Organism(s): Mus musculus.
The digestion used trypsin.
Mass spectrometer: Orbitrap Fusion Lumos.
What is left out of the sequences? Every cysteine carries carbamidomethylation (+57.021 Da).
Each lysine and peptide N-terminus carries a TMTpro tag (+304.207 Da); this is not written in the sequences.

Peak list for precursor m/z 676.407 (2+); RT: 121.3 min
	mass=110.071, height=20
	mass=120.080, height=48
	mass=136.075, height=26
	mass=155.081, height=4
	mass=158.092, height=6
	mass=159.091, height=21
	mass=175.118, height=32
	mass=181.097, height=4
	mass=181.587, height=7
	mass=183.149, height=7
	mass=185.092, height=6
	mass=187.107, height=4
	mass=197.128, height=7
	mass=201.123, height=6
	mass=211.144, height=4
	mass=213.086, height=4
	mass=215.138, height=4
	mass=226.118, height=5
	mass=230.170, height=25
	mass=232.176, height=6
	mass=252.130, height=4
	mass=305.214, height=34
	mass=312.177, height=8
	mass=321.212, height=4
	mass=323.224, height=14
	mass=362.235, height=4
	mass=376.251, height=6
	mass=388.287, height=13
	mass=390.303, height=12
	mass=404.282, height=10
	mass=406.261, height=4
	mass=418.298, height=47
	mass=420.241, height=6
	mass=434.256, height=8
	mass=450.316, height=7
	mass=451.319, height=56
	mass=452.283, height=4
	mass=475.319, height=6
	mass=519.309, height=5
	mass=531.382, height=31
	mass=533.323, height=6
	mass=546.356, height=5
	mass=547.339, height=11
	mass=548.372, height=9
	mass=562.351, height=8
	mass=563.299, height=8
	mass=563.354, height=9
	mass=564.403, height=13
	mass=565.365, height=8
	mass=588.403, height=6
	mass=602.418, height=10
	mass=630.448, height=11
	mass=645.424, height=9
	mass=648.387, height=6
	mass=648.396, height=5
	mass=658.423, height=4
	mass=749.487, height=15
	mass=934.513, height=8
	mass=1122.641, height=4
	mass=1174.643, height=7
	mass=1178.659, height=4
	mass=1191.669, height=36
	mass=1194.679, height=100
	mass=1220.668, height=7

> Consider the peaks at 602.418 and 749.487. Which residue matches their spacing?
Observed difference: 147.069. Matching residue: phenylalanine (F). Residue mass: 147.068.

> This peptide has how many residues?
Residues: 8.

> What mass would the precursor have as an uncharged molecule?
(m/z − 1.00728) × 2 = 1350.799 Da.

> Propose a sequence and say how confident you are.
LIAFWLER
Match probability: 0.90

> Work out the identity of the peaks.
175.118: y1, 934.513: y7, 418.298: b1, 531.382: b2, 602.418: b3, 749.487: b4, 158.092: y1-NH3, 390.303: a1, 120.080: immonium F, 159.091: immonium W, 305.214: intact tag

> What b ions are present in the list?
b1, b2, b3 and b4.

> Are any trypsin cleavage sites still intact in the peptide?
There are none.